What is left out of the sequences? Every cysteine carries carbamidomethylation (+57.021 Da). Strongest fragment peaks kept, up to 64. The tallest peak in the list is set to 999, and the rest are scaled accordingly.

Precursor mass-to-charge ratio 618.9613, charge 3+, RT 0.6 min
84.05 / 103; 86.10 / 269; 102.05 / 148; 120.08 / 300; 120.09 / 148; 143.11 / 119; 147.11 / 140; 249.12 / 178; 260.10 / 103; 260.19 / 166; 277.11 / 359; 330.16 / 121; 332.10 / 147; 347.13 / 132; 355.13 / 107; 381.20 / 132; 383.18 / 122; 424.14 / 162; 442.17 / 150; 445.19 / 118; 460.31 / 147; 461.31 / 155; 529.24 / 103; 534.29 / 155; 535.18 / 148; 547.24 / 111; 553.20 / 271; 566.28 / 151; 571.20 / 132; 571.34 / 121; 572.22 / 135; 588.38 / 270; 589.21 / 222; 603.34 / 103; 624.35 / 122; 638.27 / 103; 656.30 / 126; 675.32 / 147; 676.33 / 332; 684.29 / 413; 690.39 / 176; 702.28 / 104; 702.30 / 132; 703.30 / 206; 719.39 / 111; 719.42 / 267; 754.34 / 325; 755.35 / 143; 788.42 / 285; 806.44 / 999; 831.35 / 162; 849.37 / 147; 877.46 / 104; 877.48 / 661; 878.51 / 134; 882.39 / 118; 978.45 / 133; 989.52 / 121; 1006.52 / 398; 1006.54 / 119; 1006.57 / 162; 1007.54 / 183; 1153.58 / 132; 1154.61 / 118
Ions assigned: {"460.31": "y4", "588.38": "y5 +Q", "719.42": "y6 +M", "806.44": "y7 +S", "877.48": "y8 +A", "1006.52": "y9 +E", "1153.58": "y10 +F", "589.21": "b6", "702.30": "b7 +I", "849.37": "b8 +F", "571.34": "y5-NH3", "788.42": "y7-H2O", "989.52": "y9-NH3", "571.20": "b6-H2O", "684.29": "b7-H2O", "831.35": "b8-H2O", "260.10": "internal-MQ", "86.10": "imm. L/I"}
Rank 1: EGAN[Deamidated]SEIFEASMQSLLK
Estimated confidence: very likely
Chemical formula: C79H127N19O30S | Calculated monoisotopic mass: 1853.8717 Da | Error: -5.2 ppm | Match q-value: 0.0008 | Observed mass: 1853.862 Da | Residues whose order the peaks leave open: E1-E6, S14-K17

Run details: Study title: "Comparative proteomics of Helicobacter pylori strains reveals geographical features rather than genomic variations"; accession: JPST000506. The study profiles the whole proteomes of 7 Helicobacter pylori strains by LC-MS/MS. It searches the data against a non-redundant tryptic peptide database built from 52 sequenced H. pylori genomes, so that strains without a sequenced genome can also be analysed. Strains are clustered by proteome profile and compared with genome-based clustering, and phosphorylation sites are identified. Sample conditions: organism: Helicobacter pylori. The proteins underwent trypsin digestion.